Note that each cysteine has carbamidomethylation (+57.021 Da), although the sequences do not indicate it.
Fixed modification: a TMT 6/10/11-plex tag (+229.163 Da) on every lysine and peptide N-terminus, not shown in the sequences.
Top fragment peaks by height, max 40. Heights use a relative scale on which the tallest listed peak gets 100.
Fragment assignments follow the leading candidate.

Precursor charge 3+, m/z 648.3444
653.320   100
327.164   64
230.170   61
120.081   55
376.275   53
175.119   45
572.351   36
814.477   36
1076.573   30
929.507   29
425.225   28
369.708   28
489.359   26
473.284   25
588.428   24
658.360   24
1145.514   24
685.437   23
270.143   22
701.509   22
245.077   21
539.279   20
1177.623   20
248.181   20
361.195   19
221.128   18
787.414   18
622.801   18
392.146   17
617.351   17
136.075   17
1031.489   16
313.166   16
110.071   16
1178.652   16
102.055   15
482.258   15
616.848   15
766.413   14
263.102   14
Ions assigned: 653.320 [b4]; 327.164 [b4²⁺]; 230.170 [intact tag]; 120.081 [imm(F)]; 175.119 [y1]; 572.351 [y5]; 814.477 [y7]; 1076.573 [y9]; 929.507 [y8]; 425.225 [b6-H2O²⁺]; 473.284 [y4]; 685.437 [y6]; 270.143 [b3²⁺]; 245.077 [DE internal]; 539.279 [b3]; 1177.623 [y10]; 392.146 [FDE internal]; 110.071 [imm(H)]; 102.055 [imm(E)]; 482.258 [b2]; 766.413 [b5]; 263.102 [FD internal]
Top candidate: HN[Deamidated]GNITFDEIVNIAR
Est. probability: 95%
Elemental formula: C82[13C]4H136N23[15N]O27
Theoretical neutral mass: 1942.0111 Da
Precursor mass error: +0.1 ppm
Cleavages seen: 11 of 14
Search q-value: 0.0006

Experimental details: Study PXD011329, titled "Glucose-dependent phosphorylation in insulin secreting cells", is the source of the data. Origin (species): Rattus norvegicus. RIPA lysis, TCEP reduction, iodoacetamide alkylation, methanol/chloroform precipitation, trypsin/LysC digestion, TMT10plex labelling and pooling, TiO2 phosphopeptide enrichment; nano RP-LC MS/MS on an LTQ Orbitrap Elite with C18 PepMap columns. Protease: trypsin. Which instrument? LTQ Orbitrap Elite.